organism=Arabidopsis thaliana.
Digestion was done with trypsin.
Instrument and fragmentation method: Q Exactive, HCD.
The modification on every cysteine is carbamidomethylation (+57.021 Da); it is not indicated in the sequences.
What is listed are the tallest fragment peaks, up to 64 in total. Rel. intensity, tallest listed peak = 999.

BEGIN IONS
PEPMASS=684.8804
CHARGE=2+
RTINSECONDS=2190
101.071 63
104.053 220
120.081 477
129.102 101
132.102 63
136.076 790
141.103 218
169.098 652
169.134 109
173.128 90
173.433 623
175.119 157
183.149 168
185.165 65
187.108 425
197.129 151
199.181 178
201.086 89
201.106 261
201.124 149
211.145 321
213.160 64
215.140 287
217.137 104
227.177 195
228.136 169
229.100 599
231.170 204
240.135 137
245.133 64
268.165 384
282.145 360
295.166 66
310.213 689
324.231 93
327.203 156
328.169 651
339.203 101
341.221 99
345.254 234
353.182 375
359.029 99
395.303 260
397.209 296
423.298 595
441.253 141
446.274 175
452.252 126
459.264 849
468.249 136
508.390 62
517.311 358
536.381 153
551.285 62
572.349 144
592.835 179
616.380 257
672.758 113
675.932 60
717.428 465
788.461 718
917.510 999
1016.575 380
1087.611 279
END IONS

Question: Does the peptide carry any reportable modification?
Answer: Yes (acetylation on the N-terminus).

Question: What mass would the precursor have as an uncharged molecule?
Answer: In daltons, 1367.746, from (m/z − 1.00728) × 2.

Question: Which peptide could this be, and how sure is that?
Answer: (ac)-AAPAVEATVASALR [99%]

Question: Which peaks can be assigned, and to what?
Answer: 175.119 [y1], 240.135 [internal-APA], 268.165 [internal-PAV], 282.145 [b3], 339.203 [internal-APAV], 353.182 [b4], 397.209 [internal-PAVE], 446.274 [y4], 452.252 [b5], 459.264 [y9++], 468.249 [internal-PAVEA], 517.311 [y5], 592.835 [y12++], 616.380 [y6], 717.428 [y7], 788.461 [y8], 917.510 [y9], 1016.575 [y10], 1087.611 [y11]

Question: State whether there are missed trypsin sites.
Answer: No site was missed.